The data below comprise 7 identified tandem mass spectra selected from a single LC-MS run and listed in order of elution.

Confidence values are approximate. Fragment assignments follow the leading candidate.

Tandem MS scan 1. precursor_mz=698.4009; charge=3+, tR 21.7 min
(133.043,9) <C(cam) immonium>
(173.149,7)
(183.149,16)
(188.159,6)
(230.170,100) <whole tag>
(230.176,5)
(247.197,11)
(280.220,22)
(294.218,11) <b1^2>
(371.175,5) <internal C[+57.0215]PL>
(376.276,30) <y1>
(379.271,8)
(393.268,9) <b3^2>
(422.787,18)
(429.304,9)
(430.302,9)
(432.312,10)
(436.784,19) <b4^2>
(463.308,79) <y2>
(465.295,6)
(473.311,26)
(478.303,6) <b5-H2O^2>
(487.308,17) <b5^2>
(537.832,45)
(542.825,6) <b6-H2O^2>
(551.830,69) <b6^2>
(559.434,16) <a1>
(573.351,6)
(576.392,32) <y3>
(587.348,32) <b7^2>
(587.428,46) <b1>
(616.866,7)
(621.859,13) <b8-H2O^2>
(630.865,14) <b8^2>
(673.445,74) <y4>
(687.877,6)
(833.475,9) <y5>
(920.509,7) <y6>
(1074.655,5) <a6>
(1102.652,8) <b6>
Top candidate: [+229.1629]-K[+229.1629]PTSTEASC[+57.0215]PLSK[+229.1629]
ID confidence: 0.99
Other contenders: none
Modified residues: a TMT 6/10/11-plex tag on the N-terminus, a TMT 6/10/11-plex tag on K1, carbamidomethylation on C9 and a TMT 6/10/11-plex tag on K13
Theoretical neutral mass: 2092.1807 Da
Precursor error: +0.1 ppm
Protein match: Phosphatidylinositol 3,4,5-trisphosphate 5-phosphatase 2 (Inppl1, Q9WVR3)
Residues: 919-931
Neutral mass: 2092.181 Da
Order taken from the database: P2-T3

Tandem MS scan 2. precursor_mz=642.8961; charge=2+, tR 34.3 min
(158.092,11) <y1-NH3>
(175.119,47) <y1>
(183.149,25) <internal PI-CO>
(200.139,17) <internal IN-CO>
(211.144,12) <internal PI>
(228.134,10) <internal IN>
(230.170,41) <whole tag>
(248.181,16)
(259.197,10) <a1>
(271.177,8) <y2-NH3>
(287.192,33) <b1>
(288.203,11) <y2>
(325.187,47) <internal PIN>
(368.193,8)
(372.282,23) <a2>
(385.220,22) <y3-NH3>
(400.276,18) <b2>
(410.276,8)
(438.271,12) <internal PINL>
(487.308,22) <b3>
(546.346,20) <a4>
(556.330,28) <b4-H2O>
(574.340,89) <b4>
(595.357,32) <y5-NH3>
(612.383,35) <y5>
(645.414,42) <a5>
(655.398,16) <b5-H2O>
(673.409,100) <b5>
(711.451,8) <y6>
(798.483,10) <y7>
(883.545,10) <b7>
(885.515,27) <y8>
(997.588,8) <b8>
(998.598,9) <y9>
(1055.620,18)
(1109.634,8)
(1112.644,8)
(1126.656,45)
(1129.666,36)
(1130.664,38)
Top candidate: [+229.1629]-GISSVPINLR
ID confidence: 0.99
Other contenders: none
Modified residues: a TMT 6/10/11-plex tag on the N-terminus
Theoretical neutral mass: 1283.7764 Da
Precursor error: +1.0 ppm
Protein match: Dynamin-3 (Dnm3, Q08877)
Residues: 114-123
Neutral mass: 1283.778 Da
Order taken from the database: P6-I7

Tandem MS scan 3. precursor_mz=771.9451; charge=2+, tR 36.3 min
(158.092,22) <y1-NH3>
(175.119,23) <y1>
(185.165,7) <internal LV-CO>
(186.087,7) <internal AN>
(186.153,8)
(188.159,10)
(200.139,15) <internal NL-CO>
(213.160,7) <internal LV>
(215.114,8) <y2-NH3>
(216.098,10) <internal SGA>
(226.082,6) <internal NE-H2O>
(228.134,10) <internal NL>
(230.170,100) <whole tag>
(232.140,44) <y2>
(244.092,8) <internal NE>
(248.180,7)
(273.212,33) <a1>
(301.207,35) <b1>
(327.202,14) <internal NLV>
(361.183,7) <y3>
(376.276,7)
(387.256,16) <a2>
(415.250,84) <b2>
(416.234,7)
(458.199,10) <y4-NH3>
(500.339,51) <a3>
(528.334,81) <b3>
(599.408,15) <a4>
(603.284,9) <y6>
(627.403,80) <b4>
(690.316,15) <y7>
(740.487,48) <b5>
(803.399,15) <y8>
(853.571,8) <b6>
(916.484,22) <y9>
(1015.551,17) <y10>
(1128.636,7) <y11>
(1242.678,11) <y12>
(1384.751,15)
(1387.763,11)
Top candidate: [+229.1629]-ANLVLLSGANEGR
ID confidence: 0.99
Other contenders: none
Modified residues: a TMT 6/10/11-plex tag on the N-terminus
Theoretical neutral mass: 1541.8728 Da
Precursor error: +1.8 ppm
Protein match: Nardilysin (Nrdc, P47245)
Residues: 618-630
Neutral mass: 1541.876 Da
Order taken from the database: G8-N10

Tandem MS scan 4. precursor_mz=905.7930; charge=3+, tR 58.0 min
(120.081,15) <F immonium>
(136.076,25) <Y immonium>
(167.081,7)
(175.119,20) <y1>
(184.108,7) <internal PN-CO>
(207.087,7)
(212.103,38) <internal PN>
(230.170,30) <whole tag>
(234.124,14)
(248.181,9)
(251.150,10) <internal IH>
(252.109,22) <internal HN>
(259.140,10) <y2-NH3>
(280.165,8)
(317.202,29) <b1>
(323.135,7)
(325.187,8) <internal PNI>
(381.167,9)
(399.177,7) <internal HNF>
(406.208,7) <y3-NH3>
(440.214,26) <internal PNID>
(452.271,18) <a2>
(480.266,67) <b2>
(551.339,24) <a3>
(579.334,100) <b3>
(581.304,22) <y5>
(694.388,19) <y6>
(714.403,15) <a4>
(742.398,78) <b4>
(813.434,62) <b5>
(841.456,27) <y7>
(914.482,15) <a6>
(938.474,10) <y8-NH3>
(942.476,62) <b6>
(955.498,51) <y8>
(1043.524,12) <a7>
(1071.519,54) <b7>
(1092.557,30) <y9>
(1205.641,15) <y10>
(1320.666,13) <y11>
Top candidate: [+229.1629]-SYVYAEEPNIDIHNFLGTFTR
ID confidence: 0.99
Other contenders: none
Modified residues: a TMT 6/10/11-plex tag on the N-terminus
Theoretical neutral mass: 2714.3543 Da
Precursor error: +1.0 ppm
Neutral mass: 2714.357 Da
Order taken from the database: P8-I10, G17-T20

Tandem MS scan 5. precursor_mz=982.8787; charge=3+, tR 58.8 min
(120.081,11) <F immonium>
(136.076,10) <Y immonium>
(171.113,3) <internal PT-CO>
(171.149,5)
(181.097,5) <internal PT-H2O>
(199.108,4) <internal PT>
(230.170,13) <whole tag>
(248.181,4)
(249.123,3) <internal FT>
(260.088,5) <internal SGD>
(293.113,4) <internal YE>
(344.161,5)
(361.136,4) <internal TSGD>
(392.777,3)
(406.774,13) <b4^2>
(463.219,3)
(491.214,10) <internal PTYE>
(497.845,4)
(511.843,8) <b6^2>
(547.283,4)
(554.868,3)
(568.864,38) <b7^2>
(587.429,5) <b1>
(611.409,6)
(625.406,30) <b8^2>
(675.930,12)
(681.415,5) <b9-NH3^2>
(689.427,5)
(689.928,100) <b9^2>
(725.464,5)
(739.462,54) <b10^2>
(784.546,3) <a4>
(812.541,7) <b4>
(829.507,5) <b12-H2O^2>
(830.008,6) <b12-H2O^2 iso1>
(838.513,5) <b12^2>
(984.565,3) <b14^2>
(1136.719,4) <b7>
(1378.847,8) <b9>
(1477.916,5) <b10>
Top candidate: [+229.1629]-K[+229.1629]GPAPLNLEVPTYEFTSGDVVVVG
ID confidence: 0.90
Other contenders: none
Modified residues: a TMT 6/10/11-plex tag on the N-terminus and a TMT 6/10/11-plex tag on K1
Theoretical neutral mass: 2945.6156 Da
Precursor error: -0.4 ppm
Protein match: Cytochrome b-c1 complex subunit Rieske, mitochondrial (Uqcrfs1, P20788)
Residues: 251-274
Neutral mass: 2945.614 Da
Order taken from the database: G2-A4, P5-L6, P11-T12, Y13-E14, F15-G24

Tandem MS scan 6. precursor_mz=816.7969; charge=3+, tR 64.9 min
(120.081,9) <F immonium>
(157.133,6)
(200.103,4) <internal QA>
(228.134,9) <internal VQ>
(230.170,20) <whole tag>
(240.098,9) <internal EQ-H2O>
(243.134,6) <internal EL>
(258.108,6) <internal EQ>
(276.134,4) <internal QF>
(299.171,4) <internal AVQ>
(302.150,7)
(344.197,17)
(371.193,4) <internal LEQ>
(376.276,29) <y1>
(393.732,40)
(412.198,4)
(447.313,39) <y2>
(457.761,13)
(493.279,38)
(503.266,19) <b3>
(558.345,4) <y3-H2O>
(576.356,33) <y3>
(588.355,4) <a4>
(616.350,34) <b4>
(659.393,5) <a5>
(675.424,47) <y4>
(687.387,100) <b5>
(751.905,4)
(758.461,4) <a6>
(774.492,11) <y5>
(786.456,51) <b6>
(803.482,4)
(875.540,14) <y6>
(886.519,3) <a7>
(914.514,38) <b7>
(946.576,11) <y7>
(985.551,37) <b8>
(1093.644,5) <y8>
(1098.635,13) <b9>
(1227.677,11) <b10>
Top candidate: [+229.1629]-SGELAVQALEQFATVVEAK[+229.1629]
ID confidence: 0.99
Other contenders: none
Modified residues: a TMT 6/10/11-plex tag on the N-terminus and a TMT 6/10/11-plex tag on K19
Theoretical neutral mass: 2447.3677 Da
Precursor error: +0.5 ppm
Protein match: Very long-chain specific acyl-CoA dehydrogenase, mitochondrial (Acadvl, P45953)
Residues: 532-550
Neutral mass: 2447.369 Da
Order taken from the database: S1-E3

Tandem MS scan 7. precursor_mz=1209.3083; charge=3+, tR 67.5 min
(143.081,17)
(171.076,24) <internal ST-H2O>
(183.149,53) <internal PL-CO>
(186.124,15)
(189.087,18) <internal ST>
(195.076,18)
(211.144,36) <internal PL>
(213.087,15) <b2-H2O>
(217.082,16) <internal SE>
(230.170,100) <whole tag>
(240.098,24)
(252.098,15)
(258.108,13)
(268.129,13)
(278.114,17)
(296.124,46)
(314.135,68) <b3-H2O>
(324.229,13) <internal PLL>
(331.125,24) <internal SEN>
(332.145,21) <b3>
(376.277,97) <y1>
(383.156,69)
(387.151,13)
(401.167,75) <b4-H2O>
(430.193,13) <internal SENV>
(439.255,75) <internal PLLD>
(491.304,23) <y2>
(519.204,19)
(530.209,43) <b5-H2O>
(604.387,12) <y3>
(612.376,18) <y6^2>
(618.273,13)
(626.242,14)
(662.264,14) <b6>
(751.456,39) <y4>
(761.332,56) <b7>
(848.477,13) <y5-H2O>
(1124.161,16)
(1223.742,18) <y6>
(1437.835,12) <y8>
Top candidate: [+42.0106]-TSTSENVLFGMGNPLLDISAVVDK[+229.1629]DFLDK[+229.1629]
ID confidence: 0.90
Other contenders: none
Modified residues: acetylation on the N-terminus, a TMT 6/10/11-plex tag on K24 and a TMT 6/10/11-plex tag on K29
Theoretical neutral mass: 3624.9003 Da
Precursor error: +0.8 ppm
Protein match: Adenosine kinase (Adk, A0A0G2K6X9)
Residues: 60-88
Neutral mass: 3624.903 Da
Order taken from the database: T1-T3, S4-N6, L8-V21, V22-D23, K24-D25

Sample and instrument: Source organism: Rattus norvegicus. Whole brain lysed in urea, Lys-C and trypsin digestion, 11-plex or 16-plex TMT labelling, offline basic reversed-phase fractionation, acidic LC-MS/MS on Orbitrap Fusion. Conditions of this sample: material: whole brain. Cleaved with trypsin. Run on Orbitrap Fusion, fragmented with HCD.